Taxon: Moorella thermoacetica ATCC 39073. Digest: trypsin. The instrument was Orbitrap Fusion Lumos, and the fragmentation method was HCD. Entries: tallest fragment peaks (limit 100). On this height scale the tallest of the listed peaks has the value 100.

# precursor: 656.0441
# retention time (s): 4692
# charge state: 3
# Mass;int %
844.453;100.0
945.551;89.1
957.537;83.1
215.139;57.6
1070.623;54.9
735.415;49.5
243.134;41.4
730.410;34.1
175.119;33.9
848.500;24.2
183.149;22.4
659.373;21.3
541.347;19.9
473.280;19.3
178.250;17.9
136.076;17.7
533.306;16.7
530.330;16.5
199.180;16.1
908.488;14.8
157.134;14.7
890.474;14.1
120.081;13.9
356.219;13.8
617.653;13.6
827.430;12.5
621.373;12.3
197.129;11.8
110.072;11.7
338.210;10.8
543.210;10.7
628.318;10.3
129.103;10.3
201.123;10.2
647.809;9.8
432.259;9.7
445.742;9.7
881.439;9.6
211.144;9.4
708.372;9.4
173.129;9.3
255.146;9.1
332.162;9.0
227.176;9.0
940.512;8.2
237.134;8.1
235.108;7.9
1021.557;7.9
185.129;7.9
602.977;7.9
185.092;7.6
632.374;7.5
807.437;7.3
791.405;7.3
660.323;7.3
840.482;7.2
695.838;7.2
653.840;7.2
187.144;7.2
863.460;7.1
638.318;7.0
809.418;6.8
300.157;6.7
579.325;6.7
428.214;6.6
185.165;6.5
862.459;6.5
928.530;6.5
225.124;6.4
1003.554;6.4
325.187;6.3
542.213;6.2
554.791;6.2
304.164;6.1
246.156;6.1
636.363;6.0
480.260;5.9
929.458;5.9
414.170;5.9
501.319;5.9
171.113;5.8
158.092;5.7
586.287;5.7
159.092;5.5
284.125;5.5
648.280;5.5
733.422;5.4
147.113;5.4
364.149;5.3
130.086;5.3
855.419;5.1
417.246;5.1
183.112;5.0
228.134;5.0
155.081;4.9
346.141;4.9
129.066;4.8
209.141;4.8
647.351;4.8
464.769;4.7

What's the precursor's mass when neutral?
It is 1965.110 Da, since (m/z − 1.00728) × 3 gives that value.

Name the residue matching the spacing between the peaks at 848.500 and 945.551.
Between the peaks lies a gap of 97.051, matching proline (P), for which the residue mass is 97.053.

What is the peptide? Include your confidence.
DKHVVEVTIPLNGYILR
Match probability: 0.99

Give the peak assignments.
110.072  imm(H)
136.076  imm(Y)
158.092  y1-NH3
175.119  y1
325.187  internal-PLN
445.742  b8-H2O^2
464.769  y8-NH3^2
473.280  y8^2
480.260  b4
579.325  b5
621.373  y5
708.372  b6
735.415  y6
807.437  b7
848.500  y7
890.474  b8-H2O
908.488  b8
928.530  y8-NH3
945.551  y8
1003.554  b9-H2O
Likely co-fragmented peptide: EIILNAELIER/2 at m/z 656.88, with b2 243.134, y2 304.164, b3 356.219, y3 417.246, y4 530.330, y5 659.373, y6 730.410, y7 844.453, y8 957.537, y9 1070.623